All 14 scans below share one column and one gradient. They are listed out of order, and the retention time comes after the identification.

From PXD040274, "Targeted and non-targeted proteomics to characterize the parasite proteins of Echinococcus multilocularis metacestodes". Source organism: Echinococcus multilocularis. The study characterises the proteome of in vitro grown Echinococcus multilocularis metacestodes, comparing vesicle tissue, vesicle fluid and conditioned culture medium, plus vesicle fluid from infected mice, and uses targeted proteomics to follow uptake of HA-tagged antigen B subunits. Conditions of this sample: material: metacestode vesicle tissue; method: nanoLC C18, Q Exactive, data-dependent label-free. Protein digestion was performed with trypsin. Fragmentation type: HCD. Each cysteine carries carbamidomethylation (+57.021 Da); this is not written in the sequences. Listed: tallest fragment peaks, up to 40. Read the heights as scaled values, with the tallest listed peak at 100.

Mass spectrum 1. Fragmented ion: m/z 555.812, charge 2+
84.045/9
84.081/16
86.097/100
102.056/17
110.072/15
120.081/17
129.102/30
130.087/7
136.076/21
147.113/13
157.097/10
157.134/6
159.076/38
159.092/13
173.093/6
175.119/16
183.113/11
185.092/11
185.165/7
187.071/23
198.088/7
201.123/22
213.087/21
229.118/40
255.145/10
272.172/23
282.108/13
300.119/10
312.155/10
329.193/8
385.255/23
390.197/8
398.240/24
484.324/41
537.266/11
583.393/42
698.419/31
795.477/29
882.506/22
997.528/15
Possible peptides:
  IDSPDVVLPR - 0.99
Assignments: 175.119 = y1 | 272.172 = y2 | 385.255 = y3 | 484.324 = y4 | 583.393 = y5 | 698.419 = y6 | 795.477 = y7 | 398.240 = y7 2+ | 882.506 = y8 | 997.528 = y9 | 229.118 = b2 | 255.145 = y2-NH3 | 201.123 = a2 | 157.097 = internal SP-CO | 185.092 = internal SP | 213.087 = internal PD | 282.108 = internal DSP-H2O | 300.119 = internal DSP | 312.155 = internal PDV | 86.097 = L/I immonium
Recorded at 28.8 min

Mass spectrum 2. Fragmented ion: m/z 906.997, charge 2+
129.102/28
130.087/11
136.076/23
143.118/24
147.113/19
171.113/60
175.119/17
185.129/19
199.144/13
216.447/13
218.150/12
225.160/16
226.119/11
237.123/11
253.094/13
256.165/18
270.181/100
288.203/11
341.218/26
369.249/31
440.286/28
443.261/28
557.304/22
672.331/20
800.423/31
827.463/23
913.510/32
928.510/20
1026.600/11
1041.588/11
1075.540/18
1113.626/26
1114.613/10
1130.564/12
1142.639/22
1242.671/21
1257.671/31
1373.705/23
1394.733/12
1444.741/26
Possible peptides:
  AVVVAMESIIKDNPQAK - 0.99
Assignments: 147.113 = y1 | 218.150 = y2 | 443.261 = y4 | 557.304 = y5 | 672.331 = y6 | 800.423 = y7 | 913.510 = y8 | 1026.600 = y9 | 1113.626 = y10 | 1242.671 = y11 | 1373.705 = y12 | 1444.741 = y13 | 171.113 = b2 | 270.181 = b3 | 369.249 = b4 | 440.286 = b5 | 129.102 = y1-H2O | 130.087 = y1-NH3 | 143.118 = a2 | 199.144 = internal VV | 226.119 = internal PQ
Recorded at 33.0 min

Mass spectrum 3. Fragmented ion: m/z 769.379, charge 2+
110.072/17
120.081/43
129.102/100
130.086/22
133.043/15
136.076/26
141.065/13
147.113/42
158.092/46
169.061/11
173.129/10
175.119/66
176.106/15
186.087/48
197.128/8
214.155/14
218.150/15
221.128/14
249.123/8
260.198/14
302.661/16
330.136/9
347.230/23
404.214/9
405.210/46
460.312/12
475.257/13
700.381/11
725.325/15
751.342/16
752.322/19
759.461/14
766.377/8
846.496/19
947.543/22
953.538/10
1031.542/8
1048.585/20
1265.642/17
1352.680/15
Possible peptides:
  NASGCTTSGELLSLK - 0.99
Assignments: 147.113 = y1 | 260.198 = y2 | 347.230 = y3 | 460.312 = y4 | 759.461 = y7 | 846.496 = y8 | 947.543 = y9 | 1048.585 = y10 | 1265.642 = y12 | 1352.680 = y13 | 186.087 = b2 | 129.102 = y1-H2O | 130.086 = y1-NH3 | 169.061 = b2-NH3 | 158.092 = a2 | 133.043 = C(cam) immonium
Recorded at 28.4 min

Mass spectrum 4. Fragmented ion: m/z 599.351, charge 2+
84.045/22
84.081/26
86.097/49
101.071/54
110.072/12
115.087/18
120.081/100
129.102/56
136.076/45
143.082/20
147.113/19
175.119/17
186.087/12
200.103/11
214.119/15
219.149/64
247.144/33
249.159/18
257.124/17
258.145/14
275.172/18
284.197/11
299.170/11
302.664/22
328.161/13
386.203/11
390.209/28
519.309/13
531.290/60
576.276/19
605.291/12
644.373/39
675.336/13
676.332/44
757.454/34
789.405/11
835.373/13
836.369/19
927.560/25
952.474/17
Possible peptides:
  AAQGLLLGAQQK - 0.99
Assignments: 147.113 = y1 | 275.172 = y2 | 531.290 = y5 | 644.373 = y6 | 757.454 = y7 | 927.560 = y9 | 143.082 = b2 | 328.161 = b4 | 129.102 = y1-H2O | 258.145 = y2-NH3 | 386.203 = y3-NH3 | 115.087 = a2 | 257.124 = internal AQG | 284.197 = internal GLL | 299.170 = internal QGL | 84.045 = Q-NH3 immonium | 84.081 = K-NH3 immonium | 86.097 = L/I immonium | 101.071 = Q immonium
Further peaks fit a co-eluting peptide: GGVFCVADSGAR (2+), giving 175.119 = y1 | 214.119 = b3 | 390.209 = y4 | 576.276 = y6 | 835.373 = y8
Recorded at 24.7 min

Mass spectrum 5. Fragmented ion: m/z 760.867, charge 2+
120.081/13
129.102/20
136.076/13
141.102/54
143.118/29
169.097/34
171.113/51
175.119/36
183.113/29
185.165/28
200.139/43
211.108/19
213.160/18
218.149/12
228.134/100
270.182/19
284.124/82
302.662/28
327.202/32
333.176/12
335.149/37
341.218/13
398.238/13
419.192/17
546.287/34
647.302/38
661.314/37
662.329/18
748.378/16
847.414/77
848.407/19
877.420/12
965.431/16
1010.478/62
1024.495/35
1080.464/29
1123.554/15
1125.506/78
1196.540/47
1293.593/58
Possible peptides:
  INPADYSVDELER - 0.99
Assignments: 175.119 = y1 | 546.287 = y4 | 661.314 = y5 | 847.414 = y7 | 1010.478 = y8 | 1125.506 = y9 | 1196.540 = y10 | 1293.593 = y11 | 647.302 = y11 2+ | 228.134 = b2 | 211.108 = b2-NH3 | 200.139 = a2 | 141.102 = internal PA-CO | 169.097 = internal PA | 284.124 = internal PAD | 136.076 = Y immonium
Recorded at 31.1 min

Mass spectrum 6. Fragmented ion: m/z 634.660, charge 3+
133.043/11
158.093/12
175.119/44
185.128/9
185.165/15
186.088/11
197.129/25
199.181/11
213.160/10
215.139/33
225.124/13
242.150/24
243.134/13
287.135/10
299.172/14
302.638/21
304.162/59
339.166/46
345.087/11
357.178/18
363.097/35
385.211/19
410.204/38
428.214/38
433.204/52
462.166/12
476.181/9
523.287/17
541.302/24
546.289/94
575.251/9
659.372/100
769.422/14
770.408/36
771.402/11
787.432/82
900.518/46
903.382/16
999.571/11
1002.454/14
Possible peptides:
  ELNAICSDVLQLIEER - 0.99
Assignments: 175.119 = y1 | 304.162 = y2 | 433.204 = y3 | 546.289 = y4 | 659.372 = y5 | 787.432 = y6 | 900.518 = y7 | 243.134 = b2 | 357.178 = b3 | 428.214 = b4 | 541.302 = b5 | 903.382 = b8 | 1002.454 = b9 | 158.093 = y1-NH3 | 287.135 = y2-NH3 | 769.422 = y6-H2O | 770.408 = y6-NH3 | 385.211 = y6-H2O 2+ | 225.124 = b2-H2O | 339.166 = b3-H2O | 410.204 = b4-H2O | 523.287 = b5-H2O | 215.139 = a2 | 185.128 = internal AI | 185.165 = internal VL-CO | 186.088 = internal NA | 213.160 = internal VL | 242.150 = internal LQ | 299.172 = internal LNA | 345.087 = internal CSD-H2O | 363.097 = internal CSD | 462.166 = internal CSDV | 476.181 = internal ICSD | 133.043 = C(cam) immonium
Recorded at 48.8 min

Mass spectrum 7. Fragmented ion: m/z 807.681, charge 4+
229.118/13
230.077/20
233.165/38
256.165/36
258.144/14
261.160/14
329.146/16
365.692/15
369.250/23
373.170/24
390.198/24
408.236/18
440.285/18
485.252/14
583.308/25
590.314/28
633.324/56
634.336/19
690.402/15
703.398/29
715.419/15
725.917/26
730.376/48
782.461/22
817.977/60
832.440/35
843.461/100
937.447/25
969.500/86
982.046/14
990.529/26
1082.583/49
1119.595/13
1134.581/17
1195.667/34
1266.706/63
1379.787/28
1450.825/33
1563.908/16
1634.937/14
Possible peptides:
  FLKEDPLFSGMDNVALAIALLHELSLNEK - 0.99
Assignments: 390.198 = y3 | 590.314 = y5 | 703.398 = y6 | 832.440 = y7 | 969.500 = y8 | 485.252 = y8 2+ | 1082.583 = y9 | 1195.667 = y10 | 1266.706 = y11 | 1379.787 = y12 | 690.402 = y12 2+ | 1450.825 = y13 | 725.917 = y13 2+ | 1563.908 = y14 | 782.461 = y14 2+ | 1634.937 = y15 | 817.977 = y15 2+ | 982.046 = y18 2+ | 1119.595 = y21 2+ | 261.160 = b2 | 633.324 = b5 | 730.376 = b6 | 365.692 = b6 2+ | 843.461 = b7 | 990.529 = b8 | 1134.581 = b10 | 258.144 = y2-H2O | 373.170 = y3-NH3 | 233.165 = a2 | 230.077 = internal DN | 256.165 = internal ALA | 329.146 = internal DNV | 369.250 = internal ALAI
Recorded at 52.0 min

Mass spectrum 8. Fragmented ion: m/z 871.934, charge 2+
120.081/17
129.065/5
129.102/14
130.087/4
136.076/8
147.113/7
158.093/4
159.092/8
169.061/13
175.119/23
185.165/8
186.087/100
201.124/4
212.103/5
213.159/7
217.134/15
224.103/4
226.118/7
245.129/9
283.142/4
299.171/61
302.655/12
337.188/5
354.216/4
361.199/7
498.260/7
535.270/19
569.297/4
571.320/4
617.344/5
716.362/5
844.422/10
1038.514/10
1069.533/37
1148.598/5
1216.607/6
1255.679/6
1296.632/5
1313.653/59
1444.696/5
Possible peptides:
  GQLMPFPQQFAHWR - 0.99
Assignments: 175.119 = y1 | 361.199 = y2 | 498.260 = y3 | 569.297 = y4 | 716.362 = y5 | 844.422 = y6 | 1069.533 = y8 | 535.270 = y8 2+ | 1216.607 = y9 | 1313.653 = y10 | 1444.696 = y11 | 186.087 = b2 | 299.171 = b3 | 1296.632 = y10-NH3 | 169.061 = b2-NH3 | 158.093 = a2 | 217.134 = internal PF-CO | 226.118 = internal PQ | 245.129 = internal PF | 120.081 = F immonium | 159.092 = W immonium
Recorded at 38.5 min

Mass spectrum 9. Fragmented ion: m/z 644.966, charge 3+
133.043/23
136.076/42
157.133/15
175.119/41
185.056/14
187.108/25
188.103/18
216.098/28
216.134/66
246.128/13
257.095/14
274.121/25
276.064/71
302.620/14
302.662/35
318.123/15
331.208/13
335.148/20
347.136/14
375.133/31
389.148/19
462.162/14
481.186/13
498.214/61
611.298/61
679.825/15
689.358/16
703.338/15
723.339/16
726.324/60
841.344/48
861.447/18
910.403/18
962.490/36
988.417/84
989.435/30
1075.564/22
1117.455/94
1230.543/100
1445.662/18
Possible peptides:
  ICDVSKLEFDDIYCR - 0.99
Assignments: 175.119 = y1 | 335.148 = y2 | 498.214 = y3 | 611.298 = y4 | 726.324 = y5 | 841.344 = y6 | 988.417 = y7 | 1117.455 = y8 | 1230.543 = y9 | 679.825 = y10 2+ | 1445.662 = y11 | 723.339 = y11 2+ | 910.403 = y14 2+ | 274.121 = b2 | 389.148 = b3 | 703.338 = b6 | 318.123 = y2-NH3 | 481.186 = y3-NH3 | 246.128 = a2 | 187.108 = internal VS | 216.134 = internal SK | 276.064 = internal CD | 375.133 = internal CDV | 462.162 = internal CDVS | 133.043 = C(cam) immonium | 136.076 = Y immonium
Recorded at 34.0 min

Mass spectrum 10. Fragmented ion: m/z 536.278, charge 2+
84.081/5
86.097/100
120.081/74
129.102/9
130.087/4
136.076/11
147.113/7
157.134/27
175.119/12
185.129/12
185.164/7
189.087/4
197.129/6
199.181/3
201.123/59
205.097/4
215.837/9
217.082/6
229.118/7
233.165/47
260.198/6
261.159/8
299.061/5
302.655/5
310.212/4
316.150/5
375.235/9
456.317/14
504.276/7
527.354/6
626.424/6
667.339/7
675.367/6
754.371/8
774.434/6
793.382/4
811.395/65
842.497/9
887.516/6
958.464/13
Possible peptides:
  LFGSYESLR - 0.99
Assignments: 175.119 = y1 | 375.235 = y3 | 504.276 = y4 | 667.339 = y5 | 754.371 = y6 | 811.395 = y7 | 958.464 = y8 | 261.159 = b2 | 793.382 = y7-H2O | 233.165 = a2 | 189.087 = internal ES-CO | 201.123 = internal SL | 205.097 = internal FG | 217.082 = internal ES | 86.097 = L/I immonium | 120.081 = F immonium | 136.076 = Y immonium
Recorded at 28.9 min

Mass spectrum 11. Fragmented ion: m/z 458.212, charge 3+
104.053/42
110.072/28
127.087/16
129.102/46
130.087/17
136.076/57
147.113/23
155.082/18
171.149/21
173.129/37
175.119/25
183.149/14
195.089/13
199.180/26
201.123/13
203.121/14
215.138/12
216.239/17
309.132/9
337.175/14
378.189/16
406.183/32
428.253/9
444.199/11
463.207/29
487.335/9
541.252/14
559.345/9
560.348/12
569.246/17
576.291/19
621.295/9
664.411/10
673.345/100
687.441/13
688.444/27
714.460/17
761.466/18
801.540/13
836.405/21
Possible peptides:
  MPGGGHYPLACGR - 0.99
Assignments: 175.119 = y1 | 463.207 = y4 | 576.291 = y5 | 673.345 = y6 | 337.175 = y6 2+ | 836.405 = y7 | 621.295 = y12 2+ | 309.132 = internal GGGH | 406.183 = internal PGGGH | 569.246 = internal PGGGHY | 104.053 = M immonium | 110.072 = H immonium | 136.076 = Y immonium
Recorded at 21.4 min

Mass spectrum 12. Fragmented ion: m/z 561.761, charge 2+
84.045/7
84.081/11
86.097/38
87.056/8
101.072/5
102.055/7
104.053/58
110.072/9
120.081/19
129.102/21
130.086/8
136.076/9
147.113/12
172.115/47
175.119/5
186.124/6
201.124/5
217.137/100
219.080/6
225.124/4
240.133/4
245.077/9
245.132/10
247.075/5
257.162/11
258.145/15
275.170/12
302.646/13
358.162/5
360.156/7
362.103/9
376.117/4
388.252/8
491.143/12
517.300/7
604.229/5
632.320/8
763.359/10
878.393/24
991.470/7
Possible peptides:
  MLDMDELQK - 0.99
Assignments: 147.113 = y1 | 275.170 = y2 | 388.252 = y3 | 517.300 = y4 | 632.320 = y5 | 763.359 = y6 | 878.393 = y7 | 991.470 = y8 | 245.132 = b2 | 360.156 = b3 | 129.102 = y1-H2O | 130.086 = y1-NH3 | 257.162 = y2-H2O | 258.145 = y2-NH3 | 217.137 = a2 | 219.080 = internal DM-CO | 245.077 = internal DE | 247.075 = internal DM | 358.162 = internal DEL | 376.117 = internal MDE | 491.143 = internal DMDE | 84.045 = E-H2O immonium | 84.081 = K-NH3 immonium | 86.097 = L/I immonium | 101.072 = Q immonium | 102.055 = E immonium | 104.053 = M immonium
Recorded at 28.3 min

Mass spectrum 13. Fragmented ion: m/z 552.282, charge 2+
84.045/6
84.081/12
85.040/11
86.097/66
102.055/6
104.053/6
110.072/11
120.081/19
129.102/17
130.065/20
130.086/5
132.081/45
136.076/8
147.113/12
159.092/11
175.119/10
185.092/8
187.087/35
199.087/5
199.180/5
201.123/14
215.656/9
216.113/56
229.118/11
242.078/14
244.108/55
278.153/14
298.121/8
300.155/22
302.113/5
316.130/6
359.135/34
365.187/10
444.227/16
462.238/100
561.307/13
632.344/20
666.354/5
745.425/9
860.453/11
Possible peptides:
  GWDIAVPSMK - 0.99
Assignments: 147.113 = y1 | 278.153 = y2 | 365.187 = y3 | 462.238 = y4 | 561.307 = y5 | 632.344 = y6 | 745.425 = y7 | 860.453 = y8 | 244.108 = b2 | 359.135 = b3 | 129.102 = y1-H2O | 130.086 = y1-NH3 | 444.227 = y4-H2O | 216.113 = a2 | 185.092 = internal PS | 201.123 = internal DI-CO | 229.118 = internal DI | 298.121 = internal PSM-H2O | 300.155 = internal DIA | 302.113 = internal WD | 316.130 = internal PSM | 84.081 = K-NH3 immonium | 86.097 = L/I immonium | 104.053 = M immonium | 159.092 = W immonium
Recorded at 35.1 min

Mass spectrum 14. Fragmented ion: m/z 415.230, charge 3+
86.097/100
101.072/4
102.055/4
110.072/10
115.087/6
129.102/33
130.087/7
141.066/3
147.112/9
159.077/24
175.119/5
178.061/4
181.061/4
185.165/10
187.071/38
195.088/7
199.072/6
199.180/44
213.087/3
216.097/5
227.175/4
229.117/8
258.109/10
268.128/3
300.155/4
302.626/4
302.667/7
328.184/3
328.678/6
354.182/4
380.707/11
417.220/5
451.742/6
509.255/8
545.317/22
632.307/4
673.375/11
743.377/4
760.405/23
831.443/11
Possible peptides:
  LIDAASQGNARK - 0.99
Assignments: 147.112 = y1 | 545.317 = y5 | 673.375 = y6 | 760.405 = y7 | 380.707 = y7 2+ | 831.443 = y8 | 451.742 = y9 2+ | 509.255 = y10 2+ | 227.175 = b2 | 129.102 = y1-H2O | 130.087 = y1-NH3 | 328.678 = y6-NH3 2+ | 743.377 = y7-NH3 | 199.180 = a2 | 141.066 = internal AS-H2O | 159.077 = internal AS | 187.071 = internal DA | 216.097 = internal SQ | 229.117 = internal ID | 258.109 = internal DAA | 300.155 = internal IDA | 86.097 = L/I immonium | 101.072 = Q immonium
Recorded at 14.7 min